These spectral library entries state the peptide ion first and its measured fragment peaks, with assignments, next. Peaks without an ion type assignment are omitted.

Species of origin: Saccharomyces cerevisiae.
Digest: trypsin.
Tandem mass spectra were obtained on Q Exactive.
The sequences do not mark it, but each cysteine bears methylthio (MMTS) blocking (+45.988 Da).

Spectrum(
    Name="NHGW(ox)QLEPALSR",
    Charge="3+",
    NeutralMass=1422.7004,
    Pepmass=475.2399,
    mz_values=np.array([101.0711, 102.0552, 110.0713, 112.0869, 158.0920, 175.1186, 235.0821, 252.1089, 262.1508, 272.1648, 292.1032, 309.1296, 375.2333, 446.2709, 511.2035, 543.3234, 639.2609, 672.3673, 752.3395]),
    intensity_values=np.array([67, 155, 613, 73, 160, 388, 64, 164, 66, 229, 61, 231, 101, 184, 84, 999, 186, 85, 72]),
    ion=["imm(Q)", "imm(E)", "imm(H)", "imm(R-NH3)", "y1-NH3", "y1", "b2-NH3", "b2", "y2", "y5^2+", "b3-NH3", "b3", "y3", "y4", "b4", "y5", "b5", "y6", "b6"]
)
How sure: fairly confident, 90%

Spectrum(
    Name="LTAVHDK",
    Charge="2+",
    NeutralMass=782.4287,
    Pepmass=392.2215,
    mz_values=np.array([72.0812, 74.0605, 84.0811, 86.0967, 88.0397, 110.0714, 129.1019, 130.0860, 147.1124, 173.0906, 187.1437, 197.1280, 215.1386, 237.1333, 253.0929, 262.1382, 268.1649, 308.1720, 352.1581, 381.1850, 399.1972, 409.2182, 423.1974, 498.2656, 551.2894, 569.3024, 652.3376, 670.3487]),
    intensity_values=np.array([61, 50, 142, 999, 10, 177, 129, 69, 73, 17, 211, 61, 100, 14, 105, 50, 36, 58, 14, 24, 206, 32, 33, 70, 11, 216, 13, 167]),
    ion=["imm(V)", "imm(T)", "imm(K-NH3)", "imm(L/I)", "imm(D)", "imm(H)", "y1-H2O", "y1-NH3", "y1", "internal TA", "a2", "b2-H2O", "b2", "internal VH", "internal HD", "y2", "b3-H2O", "internal AVH", "internal VHD", "y3-H2O", "y3", "internal TAVH", "internal AVHD", "y4", "y5-H2O", "y5", "y6-H2O", "y6"]
)
How sure: confident, 99%

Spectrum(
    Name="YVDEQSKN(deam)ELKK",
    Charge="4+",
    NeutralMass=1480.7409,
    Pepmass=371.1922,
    mz_values=np.array([129.1019, 130.0863, 136.0753, 147.1124, 187.1071, 194.6482, 215.1023, 216.1328, 217.0814, 235.1434, 242.1852, 245.0759, 257.1972, 263.1374, 275.2073, 316.6826, 373.1341, 388.2902, 424.2460, 460.1650, 479.2707, 479.7655, 486.2503, 499.3202, 517.3329, 543.7917, 601.3029, 601.7965, 610.3118, 632.3582, 760.4570, 847.4752]),
    intensity_values=np.array([415, 99, 999, 174, 33, 43, 26, 33, 110, 219, 39, 81, 12, 15, 65, 15, 26, 44, 12, 13, 36, 44, 14, 13, 48, 12, 26, 13, 76, 105, 14, 31]),
    ion=["y1-H2O", "y1-NH3", "imm(Y)", "y1", "internal VD-CO", "y3^2+", "internal VD", "internal SK", "internal DE-CO", "a2", "internal LK", "internal DE", "y2-H2O", "b2", "y2", "y5^2+", "internal DEQ", "y3", "y7^2+", "internal DEQS", "y8-H2O^2+", "y8-NH3^2+", "internal KN(deam)EL", "y4-H2O", "y4", "y9-H2O^2+", "y10-H2O^2+", "y10-NH3^2+", "y10^2+", "y5", "y6", "y7"]
)
How sure: confident, 99%

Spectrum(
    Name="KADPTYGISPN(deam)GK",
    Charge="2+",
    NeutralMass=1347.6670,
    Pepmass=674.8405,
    mz_values=np.array([129.1019, 147.1125, 199.1071, 204.1337, 315.1646, 319.1602, 398.2024, 416.2130, 503.2416, 933.4575, 1034.5042]),
    intensity_values=np.array([999, 173, 175, 977, 806, 155, 181, 982, 262, 184, 753]),
    ion=["y1-H2O", "y1", "internal PT", "y2", "b3", "y3", "y4-H2O", "y4", "y5", "b9", "y10"]
)
How sure: confident, 99%